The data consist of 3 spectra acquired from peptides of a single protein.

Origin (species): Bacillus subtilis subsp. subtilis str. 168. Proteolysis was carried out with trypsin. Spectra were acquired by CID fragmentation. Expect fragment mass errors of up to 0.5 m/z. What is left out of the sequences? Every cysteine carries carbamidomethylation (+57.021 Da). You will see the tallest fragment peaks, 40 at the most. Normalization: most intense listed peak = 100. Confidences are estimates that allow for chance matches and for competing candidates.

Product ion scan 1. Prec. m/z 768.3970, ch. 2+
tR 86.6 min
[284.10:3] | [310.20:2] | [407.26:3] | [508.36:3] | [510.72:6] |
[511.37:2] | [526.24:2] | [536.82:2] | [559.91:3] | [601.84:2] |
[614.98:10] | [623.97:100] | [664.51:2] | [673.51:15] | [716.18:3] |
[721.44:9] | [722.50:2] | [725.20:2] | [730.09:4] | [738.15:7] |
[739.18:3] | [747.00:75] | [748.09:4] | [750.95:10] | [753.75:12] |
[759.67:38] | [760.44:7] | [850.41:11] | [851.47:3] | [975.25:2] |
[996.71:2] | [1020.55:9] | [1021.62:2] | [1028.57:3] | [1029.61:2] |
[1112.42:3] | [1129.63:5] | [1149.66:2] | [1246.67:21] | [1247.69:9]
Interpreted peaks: y2+ +YK 310.20, y3+ +P 407.26, y4+ +T 508.36, y5+ +R 664.51, y6+ +G 721.44, y7+ +E 850.41, y9+ +GI 1020.55, y9++ 510.72, y10+ +E 1149.66, y11+ +P 1246.67, y11++ 623.97, y12++ +V 673.51, b9+ 1028.57, b10+ +T 1129.63, y11-H2O++ 614.98, precursor-H2O++ 759.67, y6+ iso1 722.50, y7+ iso1 851.47, y9+ iso1 1021.62, b9+ iso1 1029.61, y11+ iso1 1247.69
Likeliest peptide: (carb)-FVPEGIEGRTPYK - high, 90%

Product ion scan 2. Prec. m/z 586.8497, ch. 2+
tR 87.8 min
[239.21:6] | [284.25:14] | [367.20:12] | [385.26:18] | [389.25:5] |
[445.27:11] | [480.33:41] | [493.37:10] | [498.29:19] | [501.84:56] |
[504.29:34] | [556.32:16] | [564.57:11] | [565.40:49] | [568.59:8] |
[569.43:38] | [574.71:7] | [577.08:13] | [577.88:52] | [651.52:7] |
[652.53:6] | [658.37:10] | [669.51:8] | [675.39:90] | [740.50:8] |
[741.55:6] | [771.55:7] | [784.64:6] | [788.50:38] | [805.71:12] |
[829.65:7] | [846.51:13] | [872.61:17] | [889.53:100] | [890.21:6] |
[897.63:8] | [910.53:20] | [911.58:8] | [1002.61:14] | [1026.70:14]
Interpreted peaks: y3+ +IEK 389.25, y4+ +D 504.29, y5+ +K(carb) 675.39, y6+ +I 788.50, y7+ +T 889.53, y7++ 445.27, y8+ +I 1002.61, y8++ 501.84, b3+ +GLI 284.25, b4+ +T 385.26, b5+ +I 498.29, b6+ +K(carb) 669.51, b7+ +D 784.64, b8+ +I 897.63, b9+ +E 1026.70, y5-NH3+ 658.37, y6-NH3+ 771.55, b4-H2O+ 367.20, b5-H2O+ 480.33, b6-H2O+ 651.52, precursor-H2O++ 577.88
Likeliest peptide: GLITIK(carb)DIEK - high, 90%

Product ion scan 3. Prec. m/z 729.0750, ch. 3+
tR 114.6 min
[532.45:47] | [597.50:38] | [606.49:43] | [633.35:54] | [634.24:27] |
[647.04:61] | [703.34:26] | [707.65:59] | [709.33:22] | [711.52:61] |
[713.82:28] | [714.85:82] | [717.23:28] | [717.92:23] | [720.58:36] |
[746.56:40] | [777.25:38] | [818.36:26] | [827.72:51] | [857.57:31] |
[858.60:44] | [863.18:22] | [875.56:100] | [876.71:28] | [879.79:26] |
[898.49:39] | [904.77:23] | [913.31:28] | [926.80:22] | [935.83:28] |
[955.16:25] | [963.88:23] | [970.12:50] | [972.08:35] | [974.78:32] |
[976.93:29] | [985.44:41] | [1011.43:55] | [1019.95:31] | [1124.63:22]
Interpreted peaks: y4+ 532.45, y5+ +T 633.35, y6+ +L 746.56, y7+ +E 875.56, y8+ +V 974.78, y16++ 935.83, y17++ +V 985.44, b10+ 1124.63, b11++ +S 606.49, b13++ +VE 720.58, b14++ +L 777.25, b15++ +T 827.72, b16++ +K(carb) 913.31, b17++ +T 963.88, b18++ +L 1019.95, y16-H2O++ 926.80, y5+ iso1 634.24, y7+ iso1 876.71
Likeliest peptide: SEVLPRDVDLSVELTK(carb)TLK - high, 90%

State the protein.
Inosine-5'-monophosphate dehydrogenase (guaB, P21879).

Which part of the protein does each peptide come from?
SEVLPRDVDLSVELTKTLK (23-41), GLITIKDIEK (197-206), FVPEGIEGRTPYK (413-425).

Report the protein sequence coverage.
Of the 488 residues in the protein, the peptides cover 42, or 9%.